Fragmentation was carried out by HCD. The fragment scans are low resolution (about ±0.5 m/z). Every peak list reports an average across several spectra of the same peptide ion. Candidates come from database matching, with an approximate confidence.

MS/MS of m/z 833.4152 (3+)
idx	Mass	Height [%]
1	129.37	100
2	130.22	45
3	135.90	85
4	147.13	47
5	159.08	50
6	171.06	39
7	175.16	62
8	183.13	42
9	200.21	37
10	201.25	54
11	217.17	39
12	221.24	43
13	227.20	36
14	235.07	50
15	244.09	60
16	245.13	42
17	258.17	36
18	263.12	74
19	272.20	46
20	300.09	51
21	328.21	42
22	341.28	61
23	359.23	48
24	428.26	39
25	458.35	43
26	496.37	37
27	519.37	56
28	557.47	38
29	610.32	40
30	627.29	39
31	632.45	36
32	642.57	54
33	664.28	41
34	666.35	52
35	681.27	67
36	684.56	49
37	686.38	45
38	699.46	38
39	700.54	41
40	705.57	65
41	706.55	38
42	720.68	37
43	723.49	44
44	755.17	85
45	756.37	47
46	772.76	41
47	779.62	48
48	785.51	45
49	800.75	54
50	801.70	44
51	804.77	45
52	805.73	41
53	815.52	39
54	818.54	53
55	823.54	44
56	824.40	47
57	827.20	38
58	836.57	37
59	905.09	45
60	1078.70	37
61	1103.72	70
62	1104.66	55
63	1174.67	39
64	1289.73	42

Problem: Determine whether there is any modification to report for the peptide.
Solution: No modifications to list.

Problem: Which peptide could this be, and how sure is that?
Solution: AGAQIADPVVDTFNGQEVEVWPR (99%)

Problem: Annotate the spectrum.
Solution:
W immonium 159.08
y(1) 175.16
b(3) 200.21
y(2) 272.20
b(4) 328.21
y(3) 458.35
b(11) 2+ 519.37
y(4) 557.47
b(7) 627.29
y(11) 2+ 681.27
y(5) 686.38
b(14) 2+ 700.54
y(6) 785.51
b(9) 823.54

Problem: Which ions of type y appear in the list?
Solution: y1, y2, y3, y4, y5, y6 and y11.